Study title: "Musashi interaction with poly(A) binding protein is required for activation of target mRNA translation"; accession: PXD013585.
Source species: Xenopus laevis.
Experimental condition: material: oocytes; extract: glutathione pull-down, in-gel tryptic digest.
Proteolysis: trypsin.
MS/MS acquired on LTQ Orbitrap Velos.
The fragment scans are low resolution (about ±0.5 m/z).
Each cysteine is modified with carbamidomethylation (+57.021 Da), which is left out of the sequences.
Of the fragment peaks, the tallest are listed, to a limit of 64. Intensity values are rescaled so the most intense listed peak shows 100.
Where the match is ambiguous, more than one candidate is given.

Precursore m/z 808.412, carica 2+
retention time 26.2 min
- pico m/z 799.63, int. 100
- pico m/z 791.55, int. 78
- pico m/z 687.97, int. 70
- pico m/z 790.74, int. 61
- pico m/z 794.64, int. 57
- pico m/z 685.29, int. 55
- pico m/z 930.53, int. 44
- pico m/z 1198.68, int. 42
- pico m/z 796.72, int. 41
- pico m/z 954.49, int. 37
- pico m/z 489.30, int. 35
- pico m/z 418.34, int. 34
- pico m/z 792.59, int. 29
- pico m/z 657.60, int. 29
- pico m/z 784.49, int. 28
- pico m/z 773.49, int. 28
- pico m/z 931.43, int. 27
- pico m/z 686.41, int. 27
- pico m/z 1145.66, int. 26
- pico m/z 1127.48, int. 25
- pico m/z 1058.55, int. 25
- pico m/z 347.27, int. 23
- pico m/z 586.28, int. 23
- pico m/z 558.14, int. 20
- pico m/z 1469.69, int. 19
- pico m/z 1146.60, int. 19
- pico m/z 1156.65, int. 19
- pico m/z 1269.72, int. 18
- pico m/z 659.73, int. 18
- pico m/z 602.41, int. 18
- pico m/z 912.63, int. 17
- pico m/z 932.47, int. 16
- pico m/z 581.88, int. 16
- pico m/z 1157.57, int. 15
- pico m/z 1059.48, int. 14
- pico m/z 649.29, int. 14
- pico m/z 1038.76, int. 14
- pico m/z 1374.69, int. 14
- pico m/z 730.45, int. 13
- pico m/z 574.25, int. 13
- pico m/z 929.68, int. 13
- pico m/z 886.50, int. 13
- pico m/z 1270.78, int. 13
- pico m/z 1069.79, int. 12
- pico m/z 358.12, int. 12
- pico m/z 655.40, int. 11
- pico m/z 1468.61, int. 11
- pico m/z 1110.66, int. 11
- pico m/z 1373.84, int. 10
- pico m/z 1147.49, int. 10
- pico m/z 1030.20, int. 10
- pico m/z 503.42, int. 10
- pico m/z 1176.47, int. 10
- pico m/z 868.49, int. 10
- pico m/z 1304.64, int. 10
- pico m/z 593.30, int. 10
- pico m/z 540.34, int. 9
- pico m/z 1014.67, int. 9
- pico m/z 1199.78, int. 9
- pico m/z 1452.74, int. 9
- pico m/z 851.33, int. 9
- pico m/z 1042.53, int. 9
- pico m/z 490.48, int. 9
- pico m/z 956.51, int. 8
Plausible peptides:
  IEDLSQQ[Deamidated]AQLAAAEK | 90%
  IEDLSQ[Deamidated]QAQLAAAEK | 10%
The peaks do not settle the modification site.
Modified residues: deamidation on Q7
Cleavages seen: 11 of 14
Ions assigned (best match):
799.63	p-H2O++
930.53	y9
1198.68	b11
489.30	y5
418.34	y4
784.49	y8-NH3
931.43	y9 13C
686.41	b6
1145.66	y11
1058.55	y10
347.27	y3
1469.69	b14
1146.60	y11 13C
1269.72	b12
602.41	y6
1059.48	y10 13C
730.45	y7
886.50	b8
1270.78	b12 13C
358.12	b3
1110.66	b10-NH3
1373.84	y13
868.49	b8-H2O
540.34	b5-H2O
1199.78	b11 13C
1452.74	b14-NH3
490.48	y5 13C